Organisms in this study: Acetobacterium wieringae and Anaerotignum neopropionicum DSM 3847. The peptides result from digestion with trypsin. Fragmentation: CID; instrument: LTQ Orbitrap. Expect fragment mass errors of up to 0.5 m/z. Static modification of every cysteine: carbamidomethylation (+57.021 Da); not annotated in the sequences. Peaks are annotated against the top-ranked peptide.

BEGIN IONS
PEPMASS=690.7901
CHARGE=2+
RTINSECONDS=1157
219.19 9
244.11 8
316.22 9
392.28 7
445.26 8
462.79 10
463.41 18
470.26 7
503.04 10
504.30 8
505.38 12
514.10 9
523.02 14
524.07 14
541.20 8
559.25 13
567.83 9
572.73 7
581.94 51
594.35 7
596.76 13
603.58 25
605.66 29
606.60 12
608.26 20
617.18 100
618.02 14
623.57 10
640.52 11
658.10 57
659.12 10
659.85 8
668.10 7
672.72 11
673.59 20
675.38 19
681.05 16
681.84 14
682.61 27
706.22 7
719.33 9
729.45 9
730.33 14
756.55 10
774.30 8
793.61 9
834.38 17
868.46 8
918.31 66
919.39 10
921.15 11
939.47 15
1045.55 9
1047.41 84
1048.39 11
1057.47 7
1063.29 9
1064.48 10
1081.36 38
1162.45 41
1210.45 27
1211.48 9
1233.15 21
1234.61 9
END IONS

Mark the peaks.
{"219.19": "y2 +AE", "706.22": "y6", "834.38": "y7 +K", "1081.36": "y9 +CS", "541.20": "y9++", "1210.45": "y10 +E", "675.38": "b6", "918.31": "b8 +GW", "1047.41": "b9 +E", "1162.45": "b10 +D", "581.94": "b10++", "617.18": "b11++ +A", "445.26": "y4-H2O", "572.73": "b10-H2O++", "919.39": "b8 isotope", "1048.39": "b9 isotope", "1211.48": "y10 isotope"}

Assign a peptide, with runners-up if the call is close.
- AVECSKGWEDAE: 0.99

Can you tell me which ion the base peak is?
The signal at m/z 617.18 corresponds to b11++, namely the first 11 residues (AVECSKGWEDA), charge 2+.